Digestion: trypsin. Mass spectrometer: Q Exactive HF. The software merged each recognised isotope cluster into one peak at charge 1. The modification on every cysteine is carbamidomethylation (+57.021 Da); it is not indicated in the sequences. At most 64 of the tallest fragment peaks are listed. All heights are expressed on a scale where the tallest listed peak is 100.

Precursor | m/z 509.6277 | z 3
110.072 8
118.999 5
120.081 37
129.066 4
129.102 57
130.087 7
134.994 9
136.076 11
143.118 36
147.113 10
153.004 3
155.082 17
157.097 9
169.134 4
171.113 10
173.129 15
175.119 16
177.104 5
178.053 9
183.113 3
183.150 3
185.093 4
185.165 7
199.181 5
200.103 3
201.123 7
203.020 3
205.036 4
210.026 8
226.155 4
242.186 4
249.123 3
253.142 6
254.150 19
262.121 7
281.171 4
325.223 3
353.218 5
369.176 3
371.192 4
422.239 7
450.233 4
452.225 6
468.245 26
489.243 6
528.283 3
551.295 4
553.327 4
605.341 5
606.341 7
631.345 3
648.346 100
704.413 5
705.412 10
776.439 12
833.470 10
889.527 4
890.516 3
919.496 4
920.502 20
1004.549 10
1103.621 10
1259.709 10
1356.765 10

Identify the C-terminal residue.
Arginine [R].

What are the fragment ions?
175.119 is y1; 452.225 is y3; 551.295 is y4; 648.346 is y5; 776.439 is y6; 889.527 is y7; 1004.549 is y8; 1103.621 is y9; 1259.709 is y11; 1356.765 is y12; 171.113 is b2; 143.118 is a2; 254.150 is internal PGV; 325.223 is internal KPV; 353.218 is internal PGVV; 371.192 is internal GVVD; 468.245 is internal PGVVD; 136.076 is imm(Y)

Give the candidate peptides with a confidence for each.
GIPGVVDIKPVYNR
Conf.: 0.99

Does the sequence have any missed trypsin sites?
None.

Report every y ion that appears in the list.
y1, y3, y4, y5, y6, y7, y8, y9, y11 and y12.

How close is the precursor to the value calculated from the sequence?
That is an error of -0.3 ppm, since the calculated m/z is 509.6278.